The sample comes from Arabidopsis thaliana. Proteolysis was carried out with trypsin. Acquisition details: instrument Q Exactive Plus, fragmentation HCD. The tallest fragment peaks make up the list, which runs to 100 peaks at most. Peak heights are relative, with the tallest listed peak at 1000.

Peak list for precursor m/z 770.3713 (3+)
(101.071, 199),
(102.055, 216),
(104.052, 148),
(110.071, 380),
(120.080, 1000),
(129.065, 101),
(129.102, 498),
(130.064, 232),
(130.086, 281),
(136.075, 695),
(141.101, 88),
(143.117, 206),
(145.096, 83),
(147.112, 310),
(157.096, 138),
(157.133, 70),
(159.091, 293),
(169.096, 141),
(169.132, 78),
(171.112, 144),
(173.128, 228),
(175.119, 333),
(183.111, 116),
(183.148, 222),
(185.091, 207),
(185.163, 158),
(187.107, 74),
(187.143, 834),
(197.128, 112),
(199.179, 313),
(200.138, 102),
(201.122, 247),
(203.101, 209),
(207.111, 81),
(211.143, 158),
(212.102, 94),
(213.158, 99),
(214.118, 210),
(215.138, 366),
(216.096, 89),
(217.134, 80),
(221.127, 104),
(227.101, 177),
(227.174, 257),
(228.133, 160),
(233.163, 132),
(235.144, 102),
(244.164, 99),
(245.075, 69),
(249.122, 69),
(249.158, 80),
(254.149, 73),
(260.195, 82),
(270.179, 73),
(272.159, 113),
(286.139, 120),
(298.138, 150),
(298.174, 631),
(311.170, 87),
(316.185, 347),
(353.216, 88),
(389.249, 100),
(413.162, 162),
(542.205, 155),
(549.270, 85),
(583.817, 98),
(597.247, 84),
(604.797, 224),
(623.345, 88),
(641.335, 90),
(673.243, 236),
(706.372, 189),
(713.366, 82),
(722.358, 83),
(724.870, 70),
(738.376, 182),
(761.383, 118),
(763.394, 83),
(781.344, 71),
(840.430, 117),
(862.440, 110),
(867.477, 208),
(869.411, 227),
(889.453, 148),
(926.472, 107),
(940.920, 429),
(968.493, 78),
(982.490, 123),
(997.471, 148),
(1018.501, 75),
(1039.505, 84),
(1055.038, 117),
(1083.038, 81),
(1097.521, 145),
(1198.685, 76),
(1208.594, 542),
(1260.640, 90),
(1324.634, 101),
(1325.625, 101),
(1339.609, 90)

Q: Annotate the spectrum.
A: 147.112 is y1 +K; 389.249 is y2 +K[GG]; 623.345 is y4 +SF; 738.376 is y5 +D; 869.411 is y6 +M; 982.490 is y7 +I; 1208.594 is y9 +PE; 604.797 is y9^2; 940.920 is y15^2; 997.471 is y16^2 +L; 203.101 is b2 +TT; 316.185 is b3 +I; 129.102 is y1-H2O; 130.086 is y1-NH3; 185.091 is b2-H2O; 298.174 is b3-H2O; 298.138 is internal PAE; 413.162 is internal PAED; 542.205 is internal PAEDE; 673.243 is internal PAEDEM; 102.055 is immonium E; 104.052 is immonium M; 120.080 is immonium F

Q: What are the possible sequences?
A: TTILPAEDEMPEIMDSFK[GG]K
Match confidence: 99%

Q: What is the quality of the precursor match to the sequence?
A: We calculate m/z 770.3728, so the error is -2.0 ppm.

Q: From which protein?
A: Glutamate--glyoxylate aminotransferase 1 (GGAT1, Q9LR30), residues 445 to 463.